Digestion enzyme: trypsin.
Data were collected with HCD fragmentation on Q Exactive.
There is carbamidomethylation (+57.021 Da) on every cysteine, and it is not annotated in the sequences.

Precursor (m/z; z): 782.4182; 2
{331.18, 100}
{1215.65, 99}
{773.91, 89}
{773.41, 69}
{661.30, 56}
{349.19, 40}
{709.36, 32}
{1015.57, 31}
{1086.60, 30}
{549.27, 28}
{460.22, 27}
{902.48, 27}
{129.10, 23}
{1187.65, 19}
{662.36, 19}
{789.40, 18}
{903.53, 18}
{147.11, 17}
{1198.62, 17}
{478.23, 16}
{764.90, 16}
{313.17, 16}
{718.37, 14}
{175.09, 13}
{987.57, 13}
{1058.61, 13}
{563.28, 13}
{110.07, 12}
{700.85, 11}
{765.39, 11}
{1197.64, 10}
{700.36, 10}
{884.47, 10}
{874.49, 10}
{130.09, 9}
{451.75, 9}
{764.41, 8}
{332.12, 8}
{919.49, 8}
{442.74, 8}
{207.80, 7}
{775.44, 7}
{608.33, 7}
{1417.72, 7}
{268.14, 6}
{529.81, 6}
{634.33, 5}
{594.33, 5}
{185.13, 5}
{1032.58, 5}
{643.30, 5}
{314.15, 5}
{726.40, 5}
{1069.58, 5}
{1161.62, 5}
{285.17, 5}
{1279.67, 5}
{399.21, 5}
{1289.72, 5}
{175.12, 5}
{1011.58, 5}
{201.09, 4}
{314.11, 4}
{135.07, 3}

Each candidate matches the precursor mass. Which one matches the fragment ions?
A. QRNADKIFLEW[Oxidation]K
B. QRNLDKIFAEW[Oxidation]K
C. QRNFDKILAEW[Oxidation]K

Candidate C. Totals of matched b and y ions: 11 for A, 13 for B and 20 for C.

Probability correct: 90%
Matched peaks: 331.18 (y2-18) | 1215.65 (b10) | 773.91 (parent-17(2+)) | 773.41 (parent-18(2+)) | 661.30 (b5) | 349.19 (y2) | 709.36 (b11(2+)) | 1015.57 (b8) | 1086.60 (b9) | 549.27 (y4) | 460.22 (y3-18) | 902.48 (b7) | 129.10 (y1-18) | 1187.65 (a10) | 662.36 (y5) | 789.40 (b6) | 903.53 (y7) | 147.11 (y1) | 1198.62 (b10-17) | 478.23 (y3) | 987.57 (a8) | 1058.61 (a9) | 700.85 (b11-17(2+)) | 1197.64 (b10-18) | 700.36 (b11-18(2+)) | 884.47 (b7-18) | 874.49 (a7) | 130.09 (y1-17) | 451.75 (b7(2+)) | 332.12 (int EW[Oxidation]) | 442.74 (b7-18(2+)) | 775.44 (y6) | 608.33 (b10(2+)) | 1417.72 (b11) | 268.14 (b2-17) | 185.13 (int LA) | 643.30 (b5-18) | 1069.58 (b9-17) | 285.17 (b2) | 1279.67 (y10) | 399.21 (b3) | 201.09 (int AE) | 314.11 (int EW[Oxidation]-18)